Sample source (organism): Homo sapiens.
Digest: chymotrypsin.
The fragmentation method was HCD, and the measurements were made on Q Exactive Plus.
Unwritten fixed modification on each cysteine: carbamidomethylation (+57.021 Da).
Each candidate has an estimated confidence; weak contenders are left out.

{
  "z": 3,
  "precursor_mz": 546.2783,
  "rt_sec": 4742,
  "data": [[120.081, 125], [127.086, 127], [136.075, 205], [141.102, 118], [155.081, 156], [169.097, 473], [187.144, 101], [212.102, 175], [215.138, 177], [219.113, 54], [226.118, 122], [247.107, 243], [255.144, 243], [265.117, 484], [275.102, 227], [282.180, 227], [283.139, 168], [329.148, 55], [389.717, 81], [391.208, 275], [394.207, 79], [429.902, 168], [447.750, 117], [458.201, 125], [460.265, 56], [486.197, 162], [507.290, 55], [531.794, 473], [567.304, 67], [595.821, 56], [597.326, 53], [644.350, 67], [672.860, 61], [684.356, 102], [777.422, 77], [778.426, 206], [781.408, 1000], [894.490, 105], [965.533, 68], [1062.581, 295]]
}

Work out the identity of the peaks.
m/z 460.265: y3
m/z 597.326: y4
m/z 684.356: y5
m/z 781.408: y6
m/z 391.208: y6++
m/z 894.490: y7
m/z 447.750: y7++
m/z 965.533: y8
m/z 1062.581: y9
m/z 531.794: y9++
m/z 595.821: y11++
m/z 644.350: y12++
m/z 429.902: y12+++
m/z 672.860: y13++
m/z 275.102: b2-H2O
m/z 486.197: b5-H2O
m/z 265.117: a2
m/z 127.086: int GP-CO
m/z 141.102: int AP-CO
m/z 155.081: int GP
m/z 169.097: int AP
m/z 212.102: int GPG
m/z 226.118: int PGA
m/z 282.180: int PAL
m/z 283.139: int GPGA
m/z 394.207: int PGAPA
m/z 507.290: int PGAPAL
m/z 136.075: immonium Y

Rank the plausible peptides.
EYGPGAPALPSHVRW - 99%